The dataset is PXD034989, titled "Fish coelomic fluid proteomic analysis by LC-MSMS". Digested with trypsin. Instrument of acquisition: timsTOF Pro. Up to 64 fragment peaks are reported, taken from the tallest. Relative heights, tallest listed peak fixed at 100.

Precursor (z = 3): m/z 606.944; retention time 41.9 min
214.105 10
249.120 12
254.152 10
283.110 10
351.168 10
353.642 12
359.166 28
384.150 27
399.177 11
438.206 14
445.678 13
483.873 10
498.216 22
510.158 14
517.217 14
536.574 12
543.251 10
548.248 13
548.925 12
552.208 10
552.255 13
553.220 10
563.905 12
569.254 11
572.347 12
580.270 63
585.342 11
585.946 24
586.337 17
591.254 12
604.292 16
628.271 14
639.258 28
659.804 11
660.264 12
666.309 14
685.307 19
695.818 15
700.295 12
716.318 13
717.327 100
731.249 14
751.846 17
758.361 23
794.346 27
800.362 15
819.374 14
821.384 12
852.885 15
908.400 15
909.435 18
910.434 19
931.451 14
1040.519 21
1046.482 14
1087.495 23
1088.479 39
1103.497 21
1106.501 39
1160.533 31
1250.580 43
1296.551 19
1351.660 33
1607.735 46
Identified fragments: 580.270 (y4); 717.327 (y5); 359.166 (y5²⁺); 931.451 (y7); 1046.482 (y8); 1103.497 (y9); 552.255 (y9²⁺); 1250.580 (y10); 569.254 (b5); 716.318 (b6); 700.295 (y5-NH3); 800.362 (y6-H2O); 543.251 (y9-H2O²⁺); 685.307 (y11-H2O²⁺); 399.177 (internal-NHF)
Proposed peptide: LGM[Oxidation]NHFGDLTHEEFR (probable)
Modifications: oxidation on M3 | Elemental formula: C79H115N23O25S | Explained intensity: 31% | Cleavages seen: 6 of 14 | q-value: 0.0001 | Protein match: Cathepsin L1-like (LOC113078901, A0A6P6NEI9) | Measured neutral mass: 1817.810 Da | Stretches of unproven order: L1-H5, L9-T10, E12-R15